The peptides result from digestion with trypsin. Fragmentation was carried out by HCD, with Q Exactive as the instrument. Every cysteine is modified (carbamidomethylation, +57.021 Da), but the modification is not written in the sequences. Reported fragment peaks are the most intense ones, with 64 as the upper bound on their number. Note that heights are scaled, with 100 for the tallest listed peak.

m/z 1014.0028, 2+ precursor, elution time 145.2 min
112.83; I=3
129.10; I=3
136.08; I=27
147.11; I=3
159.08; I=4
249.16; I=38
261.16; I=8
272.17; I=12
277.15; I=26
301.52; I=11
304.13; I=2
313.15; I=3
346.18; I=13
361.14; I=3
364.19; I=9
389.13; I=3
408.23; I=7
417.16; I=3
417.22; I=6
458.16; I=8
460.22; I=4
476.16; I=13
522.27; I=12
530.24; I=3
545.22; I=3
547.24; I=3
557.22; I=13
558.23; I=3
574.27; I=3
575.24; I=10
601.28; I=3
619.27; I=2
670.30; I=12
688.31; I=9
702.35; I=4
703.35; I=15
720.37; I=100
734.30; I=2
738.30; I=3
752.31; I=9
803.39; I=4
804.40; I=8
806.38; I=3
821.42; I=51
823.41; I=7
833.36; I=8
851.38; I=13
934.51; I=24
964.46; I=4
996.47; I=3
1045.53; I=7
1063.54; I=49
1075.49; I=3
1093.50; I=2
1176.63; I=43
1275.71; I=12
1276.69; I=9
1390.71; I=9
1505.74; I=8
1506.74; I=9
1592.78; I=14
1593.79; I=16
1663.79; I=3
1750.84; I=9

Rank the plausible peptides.
LYSASDDVIELTPTNFNK
Match confidence: 0.99

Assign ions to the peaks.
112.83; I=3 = unknown
129.10; I=3 = y1-H2O+
136.08; I=27 = Imm-Y
147.11; I=3 = y1+
159.08; I=4 = int. SA
249.16; I=38 = a2+
261.16; I=8 = y2+
272.17; I=12 = unknown
277.15; I=26 = b2+
301.52; I=11 = unknown
304.13; I=2 = unknown
313.15; I=3 = int. PTN
346.18; I=13 = b3-H2O+
361.14; I=3 = int. SASD
364.19; I=9 = b3+
389.13; I=3 = int. ASDD
408.23; I=7 = y3+
417.16; I=3 = int. SDDV
417.22; I=6 = b4-H2O+
458.16; I=8 = unknown
460.22; I=4 = int. PTNF
476.16; I=13 = unknown
522.27; I=12 = y4+
530.24; I=3 = unknown
545.22; I=3 = unknown
547.24; I=3 = unknown
557.22; I=13 = unknown
558.23; I=3 = unknown
574.27; I=3 = int. PTNFN
575.24; I=10 = unknown
601.28; I=3 = unknown
619.27; I=2 = b6-H2O+
670.30; I=12 = unknown
688.31; I=9 = unknown
702.35; I=4 = y6-H2O+
703.35; I=15 = y6-NH3+
720.37; I=100 = y6+
734.30; I=2 = b7-H2O+
738.30; I=3 = unknown
752.31; I=9 = b7+
803.39; I=4 = y7-H2O+
804.40; I=8 = y7-NH3+
806.38; I=3 = unknown
821.42; I=51 = y7+
823.41; I=7 = y15-H2O++
833.36; I=8 = b8-H2O+
851.38; I=13 = b8+
934.51; I=24 = y8+
964.46; I=4 = b9+
996.47; I=3 = unknown
1045.53; I=7 = y9-H2O+
1063.54; I=49 = y9+
1075.49; I=3 = b10-H2O+
1093.50; I=2 = b10+
1176.63; I=43 = y10+
1275.71; I=12 = y11+
1276.69; I=9 = unknown
1390.71; I=9 = y12+
1505.74; I=8 = b14+
1506.74; I=9 = b14+ isotope
1592.78; I=14 = y14+
1593.79; I=16 = y14+ isotope
1663.79; I=3 = y15+
1750.84; I=9 = y16+

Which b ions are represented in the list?
b2, b3, b7, b8, b9, b10 and b14.